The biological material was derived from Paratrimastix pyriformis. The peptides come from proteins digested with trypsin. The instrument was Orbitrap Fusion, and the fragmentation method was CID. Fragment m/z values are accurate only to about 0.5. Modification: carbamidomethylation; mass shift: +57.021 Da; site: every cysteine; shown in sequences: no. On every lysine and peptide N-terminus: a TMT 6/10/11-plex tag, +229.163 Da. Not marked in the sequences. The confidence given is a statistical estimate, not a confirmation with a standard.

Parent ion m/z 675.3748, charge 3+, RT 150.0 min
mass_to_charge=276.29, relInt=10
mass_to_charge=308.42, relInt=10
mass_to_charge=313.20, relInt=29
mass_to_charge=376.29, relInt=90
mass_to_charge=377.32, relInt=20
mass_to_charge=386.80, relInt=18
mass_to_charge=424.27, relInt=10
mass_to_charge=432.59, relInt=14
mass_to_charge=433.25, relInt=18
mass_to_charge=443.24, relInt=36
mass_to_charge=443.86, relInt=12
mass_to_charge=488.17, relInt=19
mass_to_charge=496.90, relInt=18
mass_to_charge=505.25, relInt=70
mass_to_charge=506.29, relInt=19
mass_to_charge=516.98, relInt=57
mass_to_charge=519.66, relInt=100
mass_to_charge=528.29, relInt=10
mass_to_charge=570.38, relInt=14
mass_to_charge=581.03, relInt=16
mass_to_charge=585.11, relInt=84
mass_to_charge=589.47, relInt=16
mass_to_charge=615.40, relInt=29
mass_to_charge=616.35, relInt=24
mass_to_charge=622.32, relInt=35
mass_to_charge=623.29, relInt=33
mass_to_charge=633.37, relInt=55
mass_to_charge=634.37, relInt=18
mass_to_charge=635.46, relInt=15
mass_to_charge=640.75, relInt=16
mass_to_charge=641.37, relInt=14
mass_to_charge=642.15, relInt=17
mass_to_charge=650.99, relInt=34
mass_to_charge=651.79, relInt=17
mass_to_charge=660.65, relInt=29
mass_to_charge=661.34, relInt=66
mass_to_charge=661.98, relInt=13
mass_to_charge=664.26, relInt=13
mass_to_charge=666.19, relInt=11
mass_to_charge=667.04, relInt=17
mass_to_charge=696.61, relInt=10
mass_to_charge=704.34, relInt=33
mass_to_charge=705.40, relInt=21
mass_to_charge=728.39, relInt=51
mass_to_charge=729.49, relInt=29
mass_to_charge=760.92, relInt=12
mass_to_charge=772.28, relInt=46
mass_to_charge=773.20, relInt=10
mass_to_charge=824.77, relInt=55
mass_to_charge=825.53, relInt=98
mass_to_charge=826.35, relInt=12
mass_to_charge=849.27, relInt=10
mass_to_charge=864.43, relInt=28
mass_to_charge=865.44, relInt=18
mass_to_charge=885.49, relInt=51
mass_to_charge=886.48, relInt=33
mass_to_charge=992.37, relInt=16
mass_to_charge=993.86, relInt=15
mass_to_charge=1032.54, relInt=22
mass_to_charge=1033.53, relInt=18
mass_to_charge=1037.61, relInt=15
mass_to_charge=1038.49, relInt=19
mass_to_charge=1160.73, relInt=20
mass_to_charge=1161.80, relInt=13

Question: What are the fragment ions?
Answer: [(376.29, "y1 +K"), (505.25, "y2 +E"), (633.37, "y3 +Q"), (704.34, "y4 +A"), (864.43, "y5 +C"), (992.37, "y6 +Q"), (496.90, "y6^2"), (570.38, "y7^2 +F"), (528.29, "b3 +NAL"), (641.37, "b4 +L"), (772.28, "b5 +M"), (885.49, "b6 +L"), (443.24, "b6^2"), (1032.54, "b7 +F"), (516.98, "b7^2"), (1160.73, "b8 +Q"), (581.03, "b8^2"), (661.34, "b9^2 +C"), (696.61, "b10^2 +A"), (824.77, "b12^2 +QE"), (377.32, "y1 13C"), (506.29, "y2 13C"), (634.37, "y3 13C"), (773.20, "b5 13C"), (865.44, "y5 13C"), (886.48, "b6 13C"), (1033.53, "b7 13C"), (1161.80, "b8 13C")]

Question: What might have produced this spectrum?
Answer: NALLMLFQCAQEK, probability 0.99

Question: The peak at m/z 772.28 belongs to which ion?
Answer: m/z 772.28 is identified as b5, representing the first 5 residues (NALLM), charge 1+.